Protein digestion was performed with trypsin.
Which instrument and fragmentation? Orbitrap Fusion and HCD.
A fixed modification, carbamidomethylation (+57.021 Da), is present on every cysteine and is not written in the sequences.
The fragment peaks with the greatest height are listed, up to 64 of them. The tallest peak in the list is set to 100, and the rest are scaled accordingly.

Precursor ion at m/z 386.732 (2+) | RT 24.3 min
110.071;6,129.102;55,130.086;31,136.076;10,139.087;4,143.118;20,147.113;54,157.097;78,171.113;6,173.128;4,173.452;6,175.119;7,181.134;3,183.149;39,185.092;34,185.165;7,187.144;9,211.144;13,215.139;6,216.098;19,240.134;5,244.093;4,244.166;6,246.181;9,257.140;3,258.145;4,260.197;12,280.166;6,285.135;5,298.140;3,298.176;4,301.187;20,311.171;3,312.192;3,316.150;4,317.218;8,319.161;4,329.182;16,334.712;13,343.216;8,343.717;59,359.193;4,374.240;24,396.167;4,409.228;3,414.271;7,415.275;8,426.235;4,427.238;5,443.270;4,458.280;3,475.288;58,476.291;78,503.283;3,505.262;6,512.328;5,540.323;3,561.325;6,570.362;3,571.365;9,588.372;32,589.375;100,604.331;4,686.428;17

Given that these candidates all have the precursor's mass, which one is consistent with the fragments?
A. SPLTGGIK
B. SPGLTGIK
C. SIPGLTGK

The peptide is SPLTGGIK (A). How many b and y ions match? 9 for A, 6 for B and 4 for C.

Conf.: very strong
Assignments:
mz,ion
129.102,y1-H2O
130.086,y1-NH3
147.113,y1
157.097,a2
185.092,b2
216.098,int. TGG
260.197,y2
280.166,b3-H2O
298.176,b3
312.192,int. PLT
317.218,y3
329.182,int. LTGG
343.216,y7²⁺
374.240,y4
426.235,int. PLTGG
475.288,y5
570.362,y6-H2O
588.372,y6